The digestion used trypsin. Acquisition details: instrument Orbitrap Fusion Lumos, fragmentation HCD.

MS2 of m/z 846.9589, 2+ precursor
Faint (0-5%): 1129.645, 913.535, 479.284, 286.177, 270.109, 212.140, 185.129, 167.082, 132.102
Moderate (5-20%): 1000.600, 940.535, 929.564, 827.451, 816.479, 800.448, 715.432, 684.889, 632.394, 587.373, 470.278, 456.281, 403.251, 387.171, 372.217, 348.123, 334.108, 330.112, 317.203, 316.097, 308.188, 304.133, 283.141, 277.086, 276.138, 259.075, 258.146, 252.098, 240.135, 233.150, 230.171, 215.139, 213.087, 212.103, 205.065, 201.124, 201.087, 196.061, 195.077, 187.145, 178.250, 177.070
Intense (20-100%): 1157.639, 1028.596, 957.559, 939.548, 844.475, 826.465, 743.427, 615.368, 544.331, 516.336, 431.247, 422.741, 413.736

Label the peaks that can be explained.
132.102 = y1 +L; 233.150 = y2 +T; 317.203 = b1 +(tmt)-S; 431.247 = b2 +N; 544.331 = b3 +I; 615.368 = b4 +A; 743.427 = b5 +Q; 844.475 = b6 +T; 957.559 = b7 +L; 1028.596 = b8 +A; 1157.639 = b9 +E; 215.139 = y2-H2O; 826.465 = b6-H2O; 827.451 = b6-NH3; 939.548 = b7-H2O; 940.535 = b7-NH3; 403.251 = a2; 516.336 = a3; 587.373 = a4; 715.432 = a5; 816.479 = a6; 929.564 = a7; 1000.600 = a8; 1129.645 = a9; 177.070 = internal M(ox)G-CO; 185.129 = internal IA; 201.087 = internal AE; 201.124 = internal VT; 205.065 = internal M(ox)G; 240.135 = internal GVT-H2O; 258.146 = internal GVT; 259.075 = internal EM(ox)-H2O; 277.086 = internal EM(ox); 286.177 = internal TLA; 304.133 = internal M(ox)GV; 316.097 = internal EM(ox)G-H2O; 330.112 = internal AEM(ox)-H2O; 334.108 = internal EM(ox)G; 348.123 = internal AEM(ox); 230.171 = tag ion

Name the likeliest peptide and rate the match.
(tmt)-SNIAQTLAEM(ox)GVTL
Certainty: 99%

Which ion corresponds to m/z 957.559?
m/z 957.559 is b7: the first 7 residues (SNIAQTL), charge 1+.

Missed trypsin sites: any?
No site was missed.